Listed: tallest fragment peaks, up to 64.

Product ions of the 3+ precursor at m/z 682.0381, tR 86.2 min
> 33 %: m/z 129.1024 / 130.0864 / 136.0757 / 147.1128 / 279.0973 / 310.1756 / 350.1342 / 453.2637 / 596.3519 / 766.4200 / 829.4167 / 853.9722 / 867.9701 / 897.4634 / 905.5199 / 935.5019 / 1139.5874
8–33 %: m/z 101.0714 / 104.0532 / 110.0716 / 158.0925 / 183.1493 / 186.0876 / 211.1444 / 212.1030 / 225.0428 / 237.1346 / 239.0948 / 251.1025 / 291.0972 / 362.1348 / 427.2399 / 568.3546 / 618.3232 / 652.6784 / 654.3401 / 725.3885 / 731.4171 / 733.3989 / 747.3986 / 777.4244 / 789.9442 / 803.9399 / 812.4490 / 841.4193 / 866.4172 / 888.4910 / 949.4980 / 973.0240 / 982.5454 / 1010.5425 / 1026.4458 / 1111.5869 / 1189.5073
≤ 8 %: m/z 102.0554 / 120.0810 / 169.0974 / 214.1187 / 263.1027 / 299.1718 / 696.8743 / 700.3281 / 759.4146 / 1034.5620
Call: VNGRPLEMIEPRTLQYK (0.99)
Mods: none | Theoretical neutral mass: 2043.0935 Da | Species: Mus musculus | Precursor neutral mass: 2043.092 Da | Order not shown by the fragments: G3-R4, P5-E7, P11-R12
Fragment annotation:
147.11: y(1) +K
310.18: y(2) +Y
905.52: y(7)
453.26: y(7)^2
1034.56: y(8) +E
973.02: y(16)^2
214.12: b(2) +VN
427.24: b(4) +GR
766.42: b(7) +PLE
897.46: b(8) +M
1010.54: b(9) +I
1139.59: b(10) +E
696.87: b(12)^2 +PR
747.40: b(13)^2 +T
803.94: b(14)^2 +L
867.97: b(15)^2 +Q
949.50: b(16)^2 +Y
129.10: y(1)-18
130.09: y(1)-17
888.49: y(7)-17
982.55: a(9)
1111.59: a(10)
183.15: internal-PL-28
211.14: internal-PL
596.35: internal-PRTLQ
759.41: internal-PRTLQY
101.07: Imm-Q
102.06: Imm-E
104.05: Imm-M
136.08: Imm-Y

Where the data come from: organism=Mus musculus. Recorded for this sample: fraction: SAX fraction pH 11. The proteins had been digested by trypsin. Fragmented using HCD.